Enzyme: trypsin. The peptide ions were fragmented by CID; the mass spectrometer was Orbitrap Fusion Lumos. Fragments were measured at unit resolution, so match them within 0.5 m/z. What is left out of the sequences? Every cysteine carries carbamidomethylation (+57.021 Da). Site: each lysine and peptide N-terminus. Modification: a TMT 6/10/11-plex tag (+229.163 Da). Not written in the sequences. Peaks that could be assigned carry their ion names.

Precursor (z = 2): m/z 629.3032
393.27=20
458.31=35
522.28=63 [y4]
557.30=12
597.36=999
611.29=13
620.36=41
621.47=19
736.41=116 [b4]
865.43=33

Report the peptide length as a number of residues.
It contains 8 residues.

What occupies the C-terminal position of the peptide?
Arginine [R].

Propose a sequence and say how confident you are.
YVEDEM(+15.99)AR, probability 99%